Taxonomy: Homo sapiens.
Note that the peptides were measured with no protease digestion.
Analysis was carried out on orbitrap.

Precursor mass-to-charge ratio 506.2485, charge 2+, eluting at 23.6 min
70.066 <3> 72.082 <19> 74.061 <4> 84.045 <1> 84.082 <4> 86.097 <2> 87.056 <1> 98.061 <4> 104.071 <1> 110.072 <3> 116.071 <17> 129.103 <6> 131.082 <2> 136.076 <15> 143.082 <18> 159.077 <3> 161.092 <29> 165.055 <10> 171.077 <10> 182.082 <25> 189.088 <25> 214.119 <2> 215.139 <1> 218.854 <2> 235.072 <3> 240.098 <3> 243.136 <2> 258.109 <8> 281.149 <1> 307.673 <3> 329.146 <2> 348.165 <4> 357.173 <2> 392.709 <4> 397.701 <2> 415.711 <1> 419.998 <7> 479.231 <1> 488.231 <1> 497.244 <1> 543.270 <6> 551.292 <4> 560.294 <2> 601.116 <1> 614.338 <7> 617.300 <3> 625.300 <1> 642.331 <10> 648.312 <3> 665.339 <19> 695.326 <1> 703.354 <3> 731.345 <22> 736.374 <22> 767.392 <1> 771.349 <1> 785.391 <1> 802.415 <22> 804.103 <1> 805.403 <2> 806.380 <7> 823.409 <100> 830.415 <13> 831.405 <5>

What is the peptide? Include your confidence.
{"STSANRNVY": 0.99}

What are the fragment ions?
182.082  y1 +Y
281.149  y2 +V
551.292  y4 +RN
665.339  y5 +N
736.374  y6 +A
823.409  y7 +S
189.088  b2 +ST
617.300  b6
731.345  b7 +N
830.415  b8 +V
415.711  b8^2
648.312  y5-NH3
805.403  y7-H2O
806.380  y7-NH3
171.077  b2-H2O
258.109  b3-H2O
329.146  b4-H2O
357.173  b7-H2O^2
161.092  a2
703.354  a7
802.415  a8
497.244  precursor-H2O^2
131.082  int SA-CO
159.077  int SA
214.119  int NV
72.082  immonium V
74.061  immonium T
87.056  immonium N
136.076  immonium Y

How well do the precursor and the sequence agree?
The expected m/z is 506.2463, making the error +4.3 ppm.